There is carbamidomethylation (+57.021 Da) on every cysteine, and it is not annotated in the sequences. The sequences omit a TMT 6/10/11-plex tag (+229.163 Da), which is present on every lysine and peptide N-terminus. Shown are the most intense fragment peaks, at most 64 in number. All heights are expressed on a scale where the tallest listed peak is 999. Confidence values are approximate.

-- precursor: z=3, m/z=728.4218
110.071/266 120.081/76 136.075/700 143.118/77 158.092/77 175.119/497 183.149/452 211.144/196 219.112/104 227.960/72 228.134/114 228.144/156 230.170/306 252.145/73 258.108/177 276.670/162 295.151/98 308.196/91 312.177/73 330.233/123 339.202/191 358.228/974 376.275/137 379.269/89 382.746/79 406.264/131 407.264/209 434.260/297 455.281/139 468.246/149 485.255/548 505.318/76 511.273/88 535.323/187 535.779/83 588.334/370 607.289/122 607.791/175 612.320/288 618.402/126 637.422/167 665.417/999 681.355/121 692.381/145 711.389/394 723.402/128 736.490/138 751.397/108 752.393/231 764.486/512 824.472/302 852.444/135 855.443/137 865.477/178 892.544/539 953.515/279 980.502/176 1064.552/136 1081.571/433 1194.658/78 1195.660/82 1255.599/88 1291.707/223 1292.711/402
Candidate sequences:
* QPPLVQPIQEIVTAQHR (0.99)
Theoretical neutral mass: 2182.2425 Da | Precursor mass error: +0.5 ppm | Backbone bonds with an ion: 14 of 16 | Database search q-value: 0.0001 | Organism: Drosophila melanogaster
Labelled peaks: 110.071 is immonium H; 158.092 is y1-NH3; 175.119 is y1; 183.149 is int. PL-CO; 211.144 is int. PL; 228.134 is int. VQ; 230.170 is tag ion; 258.108 is int. QE; 295.151 is y2-NH3; 308.196 is int. PPL; 312.177 is y2; 330.233 is a1; 339.202 is int. QPI; 358.228 is b1; 407.264 is int. PPLV; 455.281 is b2; 468.246 is int. PIQE; 511.273 is y4; 535.323 is int. PPLVQ; 612.320 is y5; 637.422 is a4; 665.417 is b4; 711.389 is y6; 736.490 is a5; 764.486 is b5; 824.472 is y7; 892.544 is b6; 953.515 is y8; 1064.552 is y9-NH3; 1081.571 is y9; 1194.658 is y10; 1195.660 is y10 iso1; 1291.707 is y11

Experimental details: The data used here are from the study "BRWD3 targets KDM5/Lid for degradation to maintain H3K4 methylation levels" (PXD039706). In terms of species, the sample is from Drosophila melanogaster. For digestion, trypsin was used. Recorded with HCD fragmentation (instrument: Orbitrap Fusion).